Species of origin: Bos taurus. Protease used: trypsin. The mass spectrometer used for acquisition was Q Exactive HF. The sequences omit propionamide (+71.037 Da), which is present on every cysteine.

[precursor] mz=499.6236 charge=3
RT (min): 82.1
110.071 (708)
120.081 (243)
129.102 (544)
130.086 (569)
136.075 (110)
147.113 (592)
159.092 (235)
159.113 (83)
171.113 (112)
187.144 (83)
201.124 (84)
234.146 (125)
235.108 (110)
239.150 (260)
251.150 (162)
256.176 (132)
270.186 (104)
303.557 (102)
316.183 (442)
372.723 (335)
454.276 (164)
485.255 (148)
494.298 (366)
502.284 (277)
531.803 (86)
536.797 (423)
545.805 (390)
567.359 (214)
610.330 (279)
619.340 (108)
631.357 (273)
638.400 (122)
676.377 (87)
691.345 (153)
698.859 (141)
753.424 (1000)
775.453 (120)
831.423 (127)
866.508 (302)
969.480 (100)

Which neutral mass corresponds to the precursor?
1495.849 Da, obtained as 3 × (m/z − 1.00728).

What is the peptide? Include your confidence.
VRPTLADLHSFLK
Match confidence: almost certain, 99%

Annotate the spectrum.
b7 = 753.424; imm H = 110.071; y1 = 147.113; y1-NH3 = 130.086; y1-H2O = 129.102; y5++ = 316.183; b10-H2O++ = 536.797; b10++ = 545.805; y4 = 494.298; y6++ = 372.723; b8 = 866.508; b11-H2O++ = 610.330; b9++ = 502.284; y5 = 631.357; b2-NH3 = 239.150; b2-NH3++ = 120.081; b5 = 567.359; b4 = 454.276; internal-LH = 251.150; b2 = 256.176; b6 = 638.400; internal-SF = 235.108; b11++ = 619.340

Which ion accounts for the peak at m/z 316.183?
What appears at m/z 316.183 is y5++, namely the last 5 residues (HSFLK), charge 2+.